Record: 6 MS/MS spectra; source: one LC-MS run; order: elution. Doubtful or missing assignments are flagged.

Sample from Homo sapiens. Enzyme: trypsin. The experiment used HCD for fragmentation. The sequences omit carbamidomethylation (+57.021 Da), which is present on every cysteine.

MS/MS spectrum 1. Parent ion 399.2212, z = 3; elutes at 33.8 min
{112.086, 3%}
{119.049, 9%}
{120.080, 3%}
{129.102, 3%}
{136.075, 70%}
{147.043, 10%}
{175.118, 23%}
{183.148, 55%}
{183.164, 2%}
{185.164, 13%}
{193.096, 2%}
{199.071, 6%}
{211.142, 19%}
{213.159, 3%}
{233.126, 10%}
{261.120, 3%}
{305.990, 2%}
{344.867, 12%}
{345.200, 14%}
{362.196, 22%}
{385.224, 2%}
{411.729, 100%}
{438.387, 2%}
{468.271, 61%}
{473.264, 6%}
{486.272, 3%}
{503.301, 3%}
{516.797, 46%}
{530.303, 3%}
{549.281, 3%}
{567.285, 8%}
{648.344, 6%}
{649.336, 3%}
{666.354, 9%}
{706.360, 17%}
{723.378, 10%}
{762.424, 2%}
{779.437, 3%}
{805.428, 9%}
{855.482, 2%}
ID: YPIVGYTARR [high]
PTMs: none; Chemical formula: C55H86N16O14; Cleavages seen: 6 of 9
Peak assignments: 411.73 y7^2, 136.08 immonium Y, 468.27 y8^2, 183.15 internal PI-CO, 516.80 y9^2, 175.12 y1, 362.20 y6^2, 211.14 internal PI, 706.36 y6-NH3, 345.20 y9^3+i, 185.16 internal IV-CO, 344.87 y9^3, 233.13 a2, 723.38 y6, 805.43 y7-NH3, 486.27 y4-NH3, 503.30 y4, 261.12 b2, 649.34 y5-NH3, 112.09 immonium R-NH3, 213.16 internal IV, 385.22 y3-NH3

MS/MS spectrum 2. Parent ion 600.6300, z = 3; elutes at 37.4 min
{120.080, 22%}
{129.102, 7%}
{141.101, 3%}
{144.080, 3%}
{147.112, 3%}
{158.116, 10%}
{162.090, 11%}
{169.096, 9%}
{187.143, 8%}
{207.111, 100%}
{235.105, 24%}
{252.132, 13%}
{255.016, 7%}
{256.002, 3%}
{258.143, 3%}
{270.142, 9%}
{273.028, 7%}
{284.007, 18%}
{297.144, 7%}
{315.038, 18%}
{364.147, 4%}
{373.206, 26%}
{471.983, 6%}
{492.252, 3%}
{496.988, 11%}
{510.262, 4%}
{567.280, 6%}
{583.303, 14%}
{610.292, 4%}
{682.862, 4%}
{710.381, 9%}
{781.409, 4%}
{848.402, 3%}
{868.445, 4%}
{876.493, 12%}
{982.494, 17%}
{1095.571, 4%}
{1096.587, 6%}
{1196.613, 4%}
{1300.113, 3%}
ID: SFEAPATINSASLHPEK isolated at M+1 [fairly high]
PTMs: none; Chemical formula: C79H123N21O27; Cleavages seen: 12 of 16
Peak assignments: 207.11 a2, 373.21 y3, 235.11 b2, 120.08 immonium F, 982.49 y9, 252.13 internal PAT-H2O, 270.14 internal PAT, 169.10 internal AP, 710.38 y6, 129.10 y1-H2O, 364.15 b3, 868.45 y8, 682.86 y13^2, 781.41 y7, 510.26 y4, 1095.57 y10, 1196.61 y11, 492.25 y4-H2O, 141.10 internal AP-CO, 147.11 y1, 258.14 y2-H2O

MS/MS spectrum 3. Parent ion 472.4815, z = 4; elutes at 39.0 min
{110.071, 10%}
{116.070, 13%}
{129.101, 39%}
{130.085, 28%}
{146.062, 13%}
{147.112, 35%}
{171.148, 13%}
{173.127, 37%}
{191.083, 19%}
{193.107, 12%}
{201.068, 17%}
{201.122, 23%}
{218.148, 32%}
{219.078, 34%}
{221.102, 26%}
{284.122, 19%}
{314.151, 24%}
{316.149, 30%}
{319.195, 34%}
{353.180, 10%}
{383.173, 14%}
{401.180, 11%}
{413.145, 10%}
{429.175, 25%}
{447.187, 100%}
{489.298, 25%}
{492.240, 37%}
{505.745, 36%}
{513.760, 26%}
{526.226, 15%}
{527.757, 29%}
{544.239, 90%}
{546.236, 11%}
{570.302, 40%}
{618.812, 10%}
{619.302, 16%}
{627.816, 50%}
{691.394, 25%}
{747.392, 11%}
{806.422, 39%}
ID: MSLDPADLTHDTTGLTAK [high]
PTMs: none; Chemical formula: C79H131N21O30S; Cleavages seen: 9 of 17
Peak assignments: 447.19 b4, 544.24 b5, 627.82 y12-H2O^2, 570.30 y11-H2O^2, 806.42 y8, 129.10 y1-H2O, 147.11 y1, 319.20 y3, 219.08 b2, 218.15 y2, 316.15 internal SLD, 130.09 y1-NH3, 513.76 y10-H2O^2, 691.39 y7, 489.30 y5, 429.18 b4-H2O, 314.15 b3-H2O, 201.12 y2-NH3, 284.12 internal DPA, 191.08 a2, 201.07 b2-H2O, 526.23 b5-H2O, 110.07 immonium H

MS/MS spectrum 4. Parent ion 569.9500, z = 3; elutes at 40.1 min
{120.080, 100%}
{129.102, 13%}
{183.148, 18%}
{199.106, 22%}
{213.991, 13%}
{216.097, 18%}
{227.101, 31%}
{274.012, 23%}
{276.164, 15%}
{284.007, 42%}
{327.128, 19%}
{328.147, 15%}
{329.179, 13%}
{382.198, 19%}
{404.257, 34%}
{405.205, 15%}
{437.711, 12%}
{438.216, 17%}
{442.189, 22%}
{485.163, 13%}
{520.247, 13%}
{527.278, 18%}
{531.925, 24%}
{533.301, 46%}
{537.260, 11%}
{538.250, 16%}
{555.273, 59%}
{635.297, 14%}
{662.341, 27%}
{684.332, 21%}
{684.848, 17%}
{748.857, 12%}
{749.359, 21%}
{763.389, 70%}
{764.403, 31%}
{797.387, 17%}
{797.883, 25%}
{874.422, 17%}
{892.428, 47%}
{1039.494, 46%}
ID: LPETNLFETEETRK isolated at M+1 [medium]; alternatively LPETN[Deamidated]LFETEETRK [very low]
Peak assignments (first sequence): 120.08 immonium F, 763.39 y6, 555.27 b5, 892.43 y7, 1039.49 y8, 533.30 y4, 404.26 y3, 227.10 internal PE, 662.34 y5, 797.88 y13^2+i, 531.93 y13^3, 199.11 internal PE-CO, 442.19 internal PETN, 684.33 y11^2, 749.36 y12^2+i, 382.20 y6^2, 527.28 a5, 183.15 a2, 216.10 internal TN, 797.39 y13^2, 874.42 y7-H2O, 438.22 y7-H2O^2+i, 538.25 b5-NH3, 328.15 internal PET, 329.18 internal TNL, 520.25 y8^2, 129.10 y1-H2O, 748.86 y12^2, 437.71 y7-H2O^2, 537.26 b5-H2O

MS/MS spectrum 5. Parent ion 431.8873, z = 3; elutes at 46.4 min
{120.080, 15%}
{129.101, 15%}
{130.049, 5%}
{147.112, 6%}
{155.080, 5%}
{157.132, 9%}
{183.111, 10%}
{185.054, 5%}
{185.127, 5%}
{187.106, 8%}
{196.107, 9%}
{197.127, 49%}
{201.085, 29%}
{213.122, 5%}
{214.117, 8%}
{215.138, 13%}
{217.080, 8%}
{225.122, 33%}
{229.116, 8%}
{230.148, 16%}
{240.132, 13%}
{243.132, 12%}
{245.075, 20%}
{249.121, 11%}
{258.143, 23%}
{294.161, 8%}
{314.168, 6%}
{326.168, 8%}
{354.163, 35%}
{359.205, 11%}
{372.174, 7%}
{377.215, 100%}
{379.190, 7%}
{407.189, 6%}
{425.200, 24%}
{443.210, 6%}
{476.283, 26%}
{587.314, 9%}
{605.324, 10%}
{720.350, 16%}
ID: ELEALDEVFTK [fairly high]
PTMs: none; Chemical formula: C58H92N12O21; Cleavages seen: 4 of 10
Peak assignments: 377.22 y3-H2O, 354.16 b3-H2O, 225.12 b2-H2O, 201.09 internal EA, 476.28 y4-H2O, 425.20 b4-H2O, 245.08 internal DE, 720.35 y6-H2O, 230.15 y2-H2O, 120.08 immonium F, 129.10 y1-H2O, 215.14 a2, 243.13 b2, 249.12 internal FT, 605.32 y5-H2O, 157.13 internal AL-CO, 217.08 internal DE-CO, 229.12 internal LD, 372.17 b3, 443.21 b4, 147.11 y1, 185.13 internal AL

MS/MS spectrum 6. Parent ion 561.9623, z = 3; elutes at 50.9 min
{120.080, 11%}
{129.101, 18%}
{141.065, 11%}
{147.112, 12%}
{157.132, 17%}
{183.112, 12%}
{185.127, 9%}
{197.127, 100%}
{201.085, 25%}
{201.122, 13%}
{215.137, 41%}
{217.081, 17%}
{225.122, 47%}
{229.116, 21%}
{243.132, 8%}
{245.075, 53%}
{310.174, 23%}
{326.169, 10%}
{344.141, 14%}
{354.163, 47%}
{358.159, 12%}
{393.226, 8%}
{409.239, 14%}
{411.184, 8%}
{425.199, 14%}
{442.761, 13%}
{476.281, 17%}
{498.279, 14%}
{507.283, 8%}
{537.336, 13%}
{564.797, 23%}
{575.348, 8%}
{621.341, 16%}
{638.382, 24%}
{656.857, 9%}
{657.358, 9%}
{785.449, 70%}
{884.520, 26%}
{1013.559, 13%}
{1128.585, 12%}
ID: ELEALDEVFTKVYK [high]
PTMs: none; Chemical formula: C78H122N16O25; Cleavages seen: 12 of 13
Peak assignments: 785.45 y6, 245.08 internal DE, 225.12 b2-H2O, 354.16 b3-H2O, 215.14 a2, 884.52 y7, 201.09 internal EA, 638.38 y5, 564.80 y9^2, 310.17 y2, 229.12 internal LD, 129.10 y1-H2O, 476.28 internal VFTK, 217.08 internal DE-CO, 157.13 internal AL-CO, 621.34 y10^2, 425.20 b4-H2O, 344.14 internal DEV, 409.24 y3, 498.28 y8-H2O^2, 442.76 y7^2, 1013.56 y8, 537.34 y4, 201.12 internal LD-CO, 147.11 y1, 1128.59 y9, 358.16 internal LDE, 120.08 immonium F, 185.13 internal AL, 657.36 y11^2+i, 656.86 y11^2, 393.23 y6^2, 243.13 b2, 507.28 y8^2